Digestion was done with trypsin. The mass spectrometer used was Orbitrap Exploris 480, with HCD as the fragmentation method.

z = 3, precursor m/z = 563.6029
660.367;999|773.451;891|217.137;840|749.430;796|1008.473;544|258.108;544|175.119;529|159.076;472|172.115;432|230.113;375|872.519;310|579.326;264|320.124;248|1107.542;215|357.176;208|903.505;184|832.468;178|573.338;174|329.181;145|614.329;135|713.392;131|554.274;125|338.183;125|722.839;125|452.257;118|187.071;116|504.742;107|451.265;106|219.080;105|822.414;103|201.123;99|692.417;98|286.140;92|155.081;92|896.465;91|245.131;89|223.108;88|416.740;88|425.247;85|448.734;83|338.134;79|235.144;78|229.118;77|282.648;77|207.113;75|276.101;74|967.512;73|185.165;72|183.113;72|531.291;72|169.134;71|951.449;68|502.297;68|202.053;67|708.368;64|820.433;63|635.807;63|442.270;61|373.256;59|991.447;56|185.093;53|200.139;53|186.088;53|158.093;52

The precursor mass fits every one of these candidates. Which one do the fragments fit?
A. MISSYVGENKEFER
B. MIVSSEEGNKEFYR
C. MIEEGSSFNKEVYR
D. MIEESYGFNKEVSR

A
Counting the matched b and y ions gives 11 for A, 4 for B, 4 for C and 3 for D.

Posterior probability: 98%
Ion assignments:
- 175.119: y1
- 708.368: y5
- 822.414: y6
- 951.449: y7
- 1008.473: y8
- 504.742: y8++
- 1107.542: y9
- 554.274: y9++
- 635.807: y10++
- 722.839: y12++
- 245.131: b2
- 158.093: y1-NH3
- 991.447: y8-NH3
- 217.137: a2
- 286.140: internal VGE
- 320.124: internal SSY-H2O
- 338.134: internal SSY